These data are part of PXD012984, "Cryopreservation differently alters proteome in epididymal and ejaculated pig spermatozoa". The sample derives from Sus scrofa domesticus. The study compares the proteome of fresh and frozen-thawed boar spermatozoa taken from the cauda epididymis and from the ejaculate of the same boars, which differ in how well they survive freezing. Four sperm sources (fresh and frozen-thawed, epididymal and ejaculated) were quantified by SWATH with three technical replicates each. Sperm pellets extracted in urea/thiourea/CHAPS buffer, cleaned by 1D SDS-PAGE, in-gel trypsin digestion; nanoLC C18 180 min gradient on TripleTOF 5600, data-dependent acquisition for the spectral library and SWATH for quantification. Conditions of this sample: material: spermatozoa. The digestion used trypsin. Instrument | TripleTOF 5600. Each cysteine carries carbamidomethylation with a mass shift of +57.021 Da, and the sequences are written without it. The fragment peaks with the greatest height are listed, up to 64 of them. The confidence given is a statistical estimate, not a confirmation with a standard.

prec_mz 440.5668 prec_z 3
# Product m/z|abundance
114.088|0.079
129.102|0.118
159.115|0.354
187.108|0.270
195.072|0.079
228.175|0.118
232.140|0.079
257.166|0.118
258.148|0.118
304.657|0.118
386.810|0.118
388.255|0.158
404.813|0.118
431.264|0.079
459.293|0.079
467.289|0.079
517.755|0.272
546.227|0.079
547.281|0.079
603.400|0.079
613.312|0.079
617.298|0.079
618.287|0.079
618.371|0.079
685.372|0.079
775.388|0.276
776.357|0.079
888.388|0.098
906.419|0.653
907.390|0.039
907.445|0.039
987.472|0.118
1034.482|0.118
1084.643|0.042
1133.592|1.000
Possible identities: {"SVVKMEEELQK": "99%"}
Modifications: none | Calculated monoisotopic mass: 1318.6803 Da | Intensity explained: 59% | Backbone bonds with an ion: 5 of 10 | Protein: Testis specific 10 (TSGA10, A0A8D1HWX1) | Location: 680-690 | Protein's organism: Sus scrofa | Order not fixed by the main ion series: S1-V2, L9-K11
Ions assigned: 129.102 is y(1)-H2O, 159.115 is a(2), 187.108 is b(2), 258.148 is y(2)-NH3, 388.255 is y(3), 517.755 is y(8)^2, 775.388 is y(6), 906.419 is y(7), 1133.592 is y(9)